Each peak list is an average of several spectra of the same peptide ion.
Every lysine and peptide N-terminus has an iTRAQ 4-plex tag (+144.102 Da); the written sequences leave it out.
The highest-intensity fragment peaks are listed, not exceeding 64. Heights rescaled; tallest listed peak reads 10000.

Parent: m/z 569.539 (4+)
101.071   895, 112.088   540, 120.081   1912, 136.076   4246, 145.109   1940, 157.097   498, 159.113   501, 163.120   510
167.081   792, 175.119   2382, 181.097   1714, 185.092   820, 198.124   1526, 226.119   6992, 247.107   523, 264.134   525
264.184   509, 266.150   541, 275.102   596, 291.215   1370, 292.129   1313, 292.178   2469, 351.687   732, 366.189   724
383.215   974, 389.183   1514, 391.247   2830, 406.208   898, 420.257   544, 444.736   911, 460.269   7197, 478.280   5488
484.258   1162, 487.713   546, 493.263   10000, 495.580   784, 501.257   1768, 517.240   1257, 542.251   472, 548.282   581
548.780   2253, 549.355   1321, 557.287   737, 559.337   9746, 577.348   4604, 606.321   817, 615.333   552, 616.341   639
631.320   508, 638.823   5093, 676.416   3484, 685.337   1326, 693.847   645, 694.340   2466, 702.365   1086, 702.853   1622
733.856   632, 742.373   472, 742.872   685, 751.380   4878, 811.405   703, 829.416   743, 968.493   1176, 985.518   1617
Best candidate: FVSVVPQYQPSVSSAGS[Phospho]RR
Confidence: 50%
Other contenders: FVSVVPQYQPSVSS[Phospho]AGSRR [30%]; FVSVVPQYQPSVS[Phospho]SAGSRR [20%]
The site of the modification is ambiguous.
Matched peaks for the first candidate: 493.263 (y10-H3PO4 2+), 559.337 (b4-H2O), 460.269 (b3-H2O), 226.119 (internal-PQ), 478.280 (b3), 638.823 (y12-H3PO4 2+), 751.380 (y14-H3PO4 2+), 577.348 (b4), 136.076 (imm(Y)), 676.416 (b5), 391.247 (b2), 292.178 (b1), 175.119 (y1), 145.109 (intact tag), 120.081 (imm(F)), 702.853 (y13-H3PO4 2+), 985.518 (y10-H3PO4), 198.124 (internal-PQ-CO), 389.183 (internal-PQY), 549.355 (a4), 292.129 (internal-QY), 517.240 (internal-PQYQ), 702.365 (y7-H3PO4), 444.736 (y9-H3PO4 2+), 101.071 (imm(Q)), 185.092 (internal-PS), 167.081 (internal-PS-H2O), 351.687 (y7-H3PO4 2+), 615.333 (y6-H3PO4), 112.088 (imm(R-NH3)), 264.134 (internal-QY-CO), 264.184 (a1), 157.097 (internal-PS-CO), 542.251 (y10 2+)

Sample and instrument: The sample is from Mus musculus. Fragmentation = HCD.